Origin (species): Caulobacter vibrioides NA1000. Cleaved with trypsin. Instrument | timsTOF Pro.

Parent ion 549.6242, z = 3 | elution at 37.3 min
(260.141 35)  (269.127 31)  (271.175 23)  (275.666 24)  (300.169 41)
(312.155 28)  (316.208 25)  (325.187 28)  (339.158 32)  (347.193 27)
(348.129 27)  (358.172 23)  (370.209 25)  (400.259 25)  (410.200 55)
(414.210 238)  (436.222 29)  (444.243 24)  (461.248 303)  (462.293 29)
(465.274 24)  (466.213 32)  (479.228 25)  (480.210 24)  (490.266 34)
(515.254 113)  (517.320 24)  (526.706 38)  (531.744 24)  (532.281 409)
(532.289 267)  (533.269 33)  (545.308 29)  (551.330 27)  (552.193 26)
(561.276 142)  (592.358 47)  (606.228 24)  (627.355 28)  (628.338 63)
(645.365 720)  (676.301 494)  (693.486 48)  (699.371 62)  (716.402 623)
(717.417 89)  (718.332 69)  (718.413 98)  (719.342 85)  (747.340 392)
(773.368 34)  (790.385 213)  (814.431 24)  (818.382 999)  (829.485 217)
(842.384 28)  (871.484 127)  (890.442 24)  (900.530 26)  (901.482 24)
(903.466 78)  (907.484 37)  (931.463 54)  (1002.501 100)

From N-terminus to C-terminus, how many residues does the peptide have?
The peptide is 16 residues long.

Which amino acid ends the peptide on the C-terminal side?
Arginine (R)

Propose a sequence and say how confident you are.
RAADFDAALALANATR, probability 99%

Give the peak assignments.
b8 818.382, y6 645.365, y7 716.402, b6 676.301, y5 532.281, b7 747.340, y4 461.248, b4 414.210, y8 829.485, a8 790.385, b5 561.276, y5-NH3 515.254, b10 1002.501, a7 719.342, a9 903.466, y6-NH3 628.338, y7-NH3 699.371, b9 931.463, y6-H2O 627.355, y9 900.530, int. ALAN 370.209, int. ANAT 358.172

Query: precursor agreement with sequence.
The error is -1.7 ppm relative to the theoretical m/z of 549.6251.